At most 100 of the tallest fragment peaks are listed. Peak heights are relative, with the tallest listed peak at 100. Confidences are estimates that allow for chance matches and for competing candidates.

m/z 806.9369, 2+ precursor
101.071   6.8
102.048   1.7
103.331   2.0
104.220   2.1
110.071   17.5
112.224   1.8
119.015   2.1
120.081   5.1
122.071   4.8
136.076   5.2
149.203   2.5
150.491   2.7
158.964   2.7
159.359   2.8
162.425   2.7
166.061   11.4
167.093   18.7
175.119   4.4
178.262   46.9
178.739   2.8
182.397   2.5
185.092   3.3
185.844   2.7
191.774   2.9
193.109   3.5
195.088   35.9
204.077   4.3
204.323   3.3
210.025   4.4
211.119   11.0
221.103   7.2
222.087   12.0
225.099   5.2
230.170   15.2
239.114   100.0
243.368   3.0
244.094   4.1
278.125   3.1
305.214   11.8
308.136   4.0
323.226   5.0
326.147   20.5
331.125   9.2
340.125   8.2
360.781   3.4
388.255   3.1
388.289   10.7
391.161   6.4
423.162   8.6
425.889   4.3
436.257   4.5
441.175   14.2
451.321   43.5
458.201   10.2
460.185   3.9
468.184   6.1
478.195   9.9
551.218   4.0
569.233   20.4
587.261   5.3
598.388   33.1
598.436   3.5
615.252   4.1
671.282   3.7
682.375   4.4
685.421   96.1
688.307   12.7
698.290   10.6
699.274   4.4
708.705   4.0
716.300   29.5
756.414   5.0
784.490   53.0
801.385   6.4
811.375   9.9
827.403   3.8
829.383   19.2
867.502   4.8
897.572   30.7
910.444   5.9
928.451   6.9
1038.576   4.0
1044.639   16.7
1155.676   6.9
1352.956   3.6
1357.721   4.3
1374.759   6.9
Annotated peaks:
y1 451.321
y2 598.388
y3 685.421
y4 784.490
y5 897.572
y6 1044.639
y9 1374.759
y10^2 756.414
b2 239.114
b3 326.147
b4 441.175
b5 569.233
b6 716.300
b7 829.383
b8 928.451
y7-17 1155.676
y9-17 1357.721
b2-18 221.103
b3-18 308.136
b4-18 423.162
b5-18 551.218
b6-18 698.290
b6-17 699.274
b7-18 811.375
b8-18 910.444
a2 211.119
a6 688.307
a7 801.385
int HS 225.099
int DQ 244.094
int SDQ 331.125
int HSD 340.125
int DQF 391.161
int HSDQ 468.184
int SDQF 478.195
Q immonium 101.071
H immonium 110.071
F immonium 120.081
tag ion 305.214
Top hit: THSDQFLVSFK(+304.21)
Reliability: secure, 99%
Other possibilities: none found
Modifications: a TMTpro tag on K11
Molecular formula: C68[13C]7H114N16[15N]2O21
Calculated monoisotopic mass: 1611.8581 Da
Intensity explained: 70%
Bonds covered: 10 of 10
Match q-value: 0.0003
Neutral mass: 1611.859 Da

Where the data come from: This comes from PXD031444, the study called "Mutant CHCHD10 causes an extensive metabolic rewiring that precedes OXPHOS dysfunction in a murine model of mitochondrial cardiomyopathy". Taxon: Mus musculus. Experimental condition: material: heart. Cleavage enzyme: trypsin. The measurements used Orbitrap Fusion Lumos as the mass spectrometer and HCD for fragmentation.